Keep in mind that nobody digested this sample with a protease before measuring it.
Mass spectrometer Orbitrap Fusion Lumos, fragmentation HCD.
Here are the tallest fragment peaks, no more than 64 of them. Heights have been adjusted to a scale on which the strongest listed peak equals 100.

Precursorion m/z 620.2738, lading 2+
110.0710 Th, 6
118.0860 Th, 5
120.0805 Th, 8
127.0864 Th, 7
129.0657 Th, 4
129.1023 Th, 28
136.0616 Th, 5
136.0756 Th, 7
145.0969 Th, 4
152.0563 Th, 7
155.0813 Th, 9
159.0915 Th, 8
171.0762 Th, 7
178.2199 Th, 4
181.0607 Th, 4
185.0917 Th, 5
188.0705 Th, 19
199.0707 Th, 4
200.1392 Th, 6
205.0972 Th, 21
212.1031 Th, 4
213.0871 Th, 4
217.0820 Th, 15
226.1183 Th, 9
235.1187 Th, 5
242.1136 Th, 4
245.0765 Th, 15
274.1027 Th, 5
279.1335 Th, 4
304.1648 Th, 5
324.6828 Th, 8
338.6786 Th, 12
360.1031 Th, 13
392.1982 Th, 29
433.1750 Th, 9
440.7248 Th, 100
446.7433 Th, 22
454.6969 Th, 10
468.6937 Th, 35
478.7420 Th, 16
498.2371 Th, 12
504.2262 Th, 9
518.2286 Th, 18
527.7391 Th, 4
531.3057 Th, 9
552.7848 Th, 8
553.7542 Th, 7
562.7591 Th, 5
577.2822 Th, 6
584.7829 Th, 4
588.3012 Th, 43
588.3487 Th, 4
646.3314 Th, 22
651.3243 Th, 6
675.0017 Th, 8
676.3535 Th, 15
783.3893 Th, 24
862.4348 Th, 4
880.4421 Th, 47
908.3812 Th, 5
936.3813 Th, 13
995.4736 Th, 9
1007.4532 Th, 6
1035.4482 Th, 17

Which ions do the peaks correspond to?
y1 at 205.0972; y2 at 304.1648; y4 at 531.3057; y5 at 646.3314; y6 at 783.3893; y6 2+ at 392.1982; y7 at 880.4421; y7 2+ at 440.7248; y8 at 995.4736; y8 2+ at 498.2371; y9 2+ at 562.7591; b2 at 245.0765; b3 at 360.1031; b7 2+ at 433.1750; b8 at 936.3813; b8 2+ at 468.6937; b9 at 1035.4482; b9 2+ at 518.2286; y7-H2O at 862.4348; y9-H2O 2+ at 553.7542; a2 at 217.0820; a8 at 908.3812; a9 at 1007.4532; int(DP-CO) at 185.0917; int(DP) at 213.0871; int(PH) at 235.1187; int(PHDRA) at 577.2822; int(PHDRAV) at 676.3535; Imm-H at 110.0710; Imm-W at 159.0915

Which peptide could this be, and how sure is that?
DEDPHDRAVW [0.99]

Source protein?
U11/U12 small nuclear ribonucleoprotein 35 kDa protein (SNRNP35, Q16560), residues 23 to 32.

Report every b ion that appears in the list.
b2, b3, b7, b8 and b9.

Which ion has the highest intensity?
The peak at m/z 440.7248 comes from y7 2+, that is, the last 7 residues (PHDRAVW), charge 2+.

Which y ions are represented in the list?
y1, y2, y4, y5, y6, y7, y8 and y9.